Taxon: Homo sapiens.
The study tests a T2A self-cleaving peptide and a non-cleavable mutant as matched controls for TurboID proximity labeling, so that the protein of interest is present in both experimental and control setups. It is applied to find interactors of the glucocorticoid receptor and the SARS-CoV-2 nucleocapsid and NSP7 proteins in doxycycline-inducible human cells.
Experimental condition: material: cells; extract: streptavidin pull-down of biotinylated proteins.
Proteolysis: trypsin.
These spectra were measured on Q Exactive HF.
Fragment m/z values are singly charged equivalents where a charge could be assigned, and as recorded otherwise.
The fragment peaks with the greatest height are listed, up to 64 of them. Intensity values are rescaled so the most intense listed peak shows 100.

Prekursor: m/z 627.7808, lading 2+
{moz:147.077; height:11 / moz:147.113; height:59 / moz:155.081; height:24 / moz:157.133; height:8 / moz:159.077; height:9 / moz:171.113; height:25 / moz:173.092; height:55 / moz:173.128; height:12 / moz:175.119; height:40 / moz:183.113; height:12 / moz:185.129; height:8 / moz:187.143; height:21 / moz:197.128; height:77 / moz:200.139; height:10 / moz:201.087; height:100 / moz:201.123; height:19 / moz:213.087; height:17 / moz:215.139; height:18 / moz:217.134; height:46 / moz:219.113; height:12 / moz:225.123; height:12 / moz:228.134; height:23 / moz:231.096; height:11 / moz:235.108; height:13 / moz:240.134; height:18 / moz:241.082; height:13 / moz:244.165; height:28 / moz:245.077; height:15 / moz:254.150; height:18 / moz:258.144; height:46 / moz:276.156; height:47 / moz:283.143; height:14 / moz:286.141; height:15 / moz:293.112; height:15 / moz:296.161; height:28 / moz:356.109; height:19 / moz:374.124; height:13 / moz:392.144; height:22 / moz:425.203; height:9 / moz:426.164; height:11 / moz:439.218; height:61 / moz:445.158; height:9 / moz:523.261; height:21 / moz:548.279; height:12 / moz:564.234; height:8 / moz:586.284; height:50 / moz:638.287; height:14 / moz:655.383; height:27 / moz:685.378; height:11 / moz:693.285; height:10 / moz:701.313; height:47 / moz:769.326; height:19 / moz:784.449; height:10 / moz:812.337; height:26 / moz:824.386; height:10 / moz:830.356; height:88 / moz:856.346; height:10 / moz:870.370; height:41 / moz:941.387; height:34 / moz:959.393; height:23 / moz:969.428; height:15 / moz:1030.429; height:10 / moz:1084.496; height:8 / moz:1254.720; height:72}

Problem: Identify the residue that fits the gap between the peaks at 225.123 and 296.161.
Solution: Here the gap is 71.038, a match for alanine (A) with its residue mass of 71.037.

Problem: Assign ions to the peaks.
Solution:
  830.356 y6+
  197.128 a2+
  439.218 y3+
  147.113 y1+
  586.284 y4+
  276.156 y2+
  701.313 y5+
  258.144 y2-H2O+
  941.387 y7-H2O+
  296.161 b3+
  812.337 y6-H2O+
  959.393 y7+
  392.144 int. EDF
  225.123 b2+
  426.164 int. DFY
  1030.429 y8+
  425.203 b4+
  445.158 int. AEED

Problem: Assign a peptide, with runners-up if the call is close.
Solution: [Gln->pyro-Glu]-QIAEEDFYEK, probability 0.99

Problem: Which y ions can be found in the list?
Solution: y1, y2, y3, y4, y5, y6, y7 and y8.

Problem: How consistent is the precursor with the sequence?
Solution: A theoretical m/z of 627.7799 puts the error at +1.5 ppm.

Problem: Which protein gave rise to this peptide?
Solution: DNA replication licensing factor MCM7 (MCM7, P33993), residues 326 to 335.

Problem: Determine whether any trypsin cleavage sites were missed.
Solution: There are none.